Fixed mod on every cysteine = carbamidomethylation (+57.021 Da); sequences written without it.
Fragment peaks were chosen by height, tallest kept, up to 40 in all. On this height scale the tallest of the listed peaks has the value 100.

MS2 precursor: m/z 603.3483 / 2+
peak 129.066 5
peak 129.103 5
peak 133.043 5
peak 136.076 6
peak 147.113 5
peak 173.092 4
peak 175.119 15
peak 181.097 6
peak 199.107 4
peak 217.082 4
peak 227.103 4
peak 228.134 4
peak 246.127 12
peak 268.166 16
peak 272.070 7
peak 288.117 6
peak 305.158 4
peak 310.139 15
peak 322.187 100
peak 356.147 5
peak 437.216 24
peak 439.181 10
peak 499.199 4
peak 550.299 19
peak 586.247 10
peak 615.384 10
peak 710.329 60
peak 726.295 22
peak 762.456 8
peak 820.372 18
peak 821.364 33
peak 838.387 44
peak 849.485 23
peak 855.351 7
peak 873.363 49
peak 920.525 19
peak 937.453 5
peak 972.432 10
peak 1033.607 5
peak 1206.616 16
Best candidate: ATIASFGGQLLK, good, 90%
Mods: none | Chemical formula: C55H92N14O16 | Bond coverage: 6 of 11 | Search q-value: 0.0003 | Order not shown by the fragments: A1-T2, G7-L11
Annotated peaks: y8 (849.485), y9 (920.525), b3-H2O (268.166), y6 (615.384), y7 (762.456), y1-H2O (129.103), y1 (147.113), y10 (1033.607), b2 (173.092)

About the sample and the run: Material from Verticillium dahliae JR2 was analysed. Digest: trypsin. Spectra from Q Exactive HF. Note that fragments of known charge are reported as if singly charged.